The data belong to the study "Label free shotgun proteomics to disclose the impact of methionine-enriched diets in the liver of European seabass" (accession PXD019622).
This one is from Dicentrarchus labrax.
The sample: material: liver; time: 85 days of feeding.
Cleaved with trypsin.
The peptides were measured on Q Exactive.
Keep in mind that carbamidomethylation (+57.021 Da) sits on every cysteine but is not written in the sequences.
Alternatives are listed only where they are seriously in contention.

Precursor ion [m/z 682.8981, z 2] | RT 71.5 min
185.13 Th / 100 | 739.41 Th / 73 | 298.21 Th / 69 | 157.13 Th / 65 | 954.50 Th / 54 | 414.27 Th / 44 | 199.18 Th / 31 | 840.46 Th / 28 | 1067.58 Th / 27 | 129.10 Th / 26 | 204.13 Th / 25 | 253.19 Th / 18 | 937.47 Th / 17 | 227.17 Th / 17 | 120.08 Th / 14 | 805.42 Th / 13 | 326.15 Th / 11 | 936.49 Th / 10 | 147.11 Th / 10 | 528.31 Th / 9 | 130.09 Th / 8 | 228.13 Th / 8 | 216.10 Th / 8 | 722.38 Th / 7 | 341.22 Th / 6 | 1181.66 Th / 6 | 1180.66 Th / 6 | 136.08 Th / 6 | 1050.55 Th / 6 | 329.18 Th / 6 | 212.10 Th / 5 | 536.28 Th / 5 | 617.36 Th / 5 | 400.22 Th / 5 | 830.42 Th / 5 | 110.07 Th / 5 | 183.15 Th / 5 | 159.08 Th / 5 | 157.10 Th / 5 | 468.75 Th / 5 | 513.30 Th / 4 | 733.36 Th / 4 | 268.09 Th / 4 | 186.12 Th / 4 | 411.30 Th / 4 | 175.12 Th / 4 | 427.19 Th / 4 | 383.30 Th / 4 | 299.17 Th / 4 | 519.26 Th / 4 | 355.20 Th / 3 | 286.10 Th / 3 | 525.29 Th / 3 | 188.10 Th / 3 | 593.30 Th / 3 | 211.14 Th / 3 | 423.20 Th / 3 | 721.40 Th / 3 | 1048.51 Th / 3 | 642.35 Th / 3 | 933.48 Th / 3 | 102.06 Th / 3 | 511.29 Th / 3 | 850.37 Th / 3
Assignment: AIIINTPNNPIGK
Estimated confidence: 0.99
Modifications: none; Chemical formula: C61H105N17O18; Theoretical neutral mass: 1363.7823 Da; Precursor error: -0.5 ppm; Matched intensity: 85%; Precursor neutral mass: 1363.782 Da; Order not fixed by the main ion series: A1-I2, P10-I11
Fragment ions:
- 129.10: y1-H2O
- 130.09: y1-NH3
- 147.11: y1
- 157.13: a2
- 183.15: internal PI-CO
- 185.13: b2
- 186.12: y2-H2O
- 188.10: internal NT-CO
- 199.18: internal II-CO
- 204.13: y2
- 211.14: internal PI
- 212.10: internal PN
- 216.10: internal NT
- 227.17: internal II
- 228.13: internal IN
- 298.21: b3
- 326.15: internal PNN
- 329.18: internal INT
- 341.22: internal IIN
- 383.30: a4
- 411.30: b4
- 414.27: y4
- 423.20: internal PNNP
- 427.19: internal NTPN
- 468.75: y9-H2O++
- 511.29: y5-NH3
- 525.29: y10-H2O++
- 528.31: y5
- 536.28: internal PNNPI
- 593.30: internal PNNPIG
- 642.35: y6
- 722.38: y7-NH3
- 739.41: y7
- 840.46: y8
- 936.49: y9-H2O
- 937.47: y9-NH3
- 954.50: y9
- 1050.55: y10-NH3
- 1067.58: y10
- 1180.66: y11
- 1181.66: y11 isotope
Likely interfering peptide: GVGTDQGMSEILR (2+, m/z 681.84): b2 157.10, y1 175.12, y5 617.36, y7 805.42, y8 933.48, y9 1048.51